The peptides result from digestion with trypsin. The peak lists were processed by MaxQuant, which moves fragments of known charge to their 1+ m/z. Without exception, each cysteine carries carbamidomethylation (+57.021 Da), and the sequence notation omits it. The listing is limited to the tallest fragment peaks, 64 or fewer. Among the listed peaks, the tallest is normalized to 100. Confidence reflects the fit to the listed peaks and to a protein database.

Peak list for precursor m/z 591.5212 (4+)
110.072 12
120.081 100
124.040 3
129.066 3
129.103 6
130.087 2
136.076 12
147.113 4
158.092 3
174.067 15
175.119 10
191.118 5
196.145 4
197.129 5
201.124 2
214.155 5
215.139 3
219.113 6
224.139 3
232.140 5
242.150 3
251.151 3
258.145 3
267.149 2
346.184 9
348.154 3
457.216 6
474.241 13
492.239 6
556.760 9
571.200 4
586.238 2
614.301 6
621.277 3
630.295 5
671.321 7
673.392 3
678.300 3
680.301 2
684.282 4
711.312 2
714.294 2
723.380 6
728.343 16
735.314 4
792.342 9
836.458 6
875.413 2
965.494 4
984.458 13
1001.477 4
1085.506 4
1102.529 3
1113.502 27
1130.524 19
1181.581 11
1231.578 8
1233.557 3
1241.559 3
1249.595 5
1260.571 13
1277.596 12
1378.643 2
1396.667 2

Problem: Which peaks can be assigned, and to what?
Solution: 175.119 is y1 +R, 232.140 is y2 +G, 346.184 is y3 +N, 474.241 is y4 +Q, 621.277 is y5 +M[Oxidation], 678.300 is y6 +G, 735.314 is y7 +G, 792.342 is y8 +G, 1233.557 is y11 +FFF, 242.150 is b2 +QI, 1001.477 is b8, 1130.524 is b9 +E, 1277.596 is b10 +F, 711.312 is b18+++, 158.092 is y1-NH3, 457.216 is y4-NH3, 614.301 is y6-CH4SO, 671.321 is y7-CH4SO, 728.343 is y8-CH4SO, 875.413 is y9-CH4SO, 224.139 is b2-H2O, 984.458 is b8-NH3, 492.239 is b8-H2O++, 1113.502 is b9-NH3, 556.760 is b9-H2O++, 1260.571 is b10-NH3, 630.295 is b10-H2O++, 214.155 is a2, 1102.529 is a9, 1249.595 is a10, 251.151 is internal LH, 110.072 is H immonium, 120.081 is F immonium

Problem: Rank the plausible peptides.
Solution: QILHQHEDEFFFGGGM[Oxidation]QNGR
Chance of being right: 99%
Close rivals: nothing close

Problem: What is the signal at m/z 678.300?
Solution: The peak at m/z 678.300 is assigned to y6, which represents the last 6 residues (GMQNGR), charge 1+.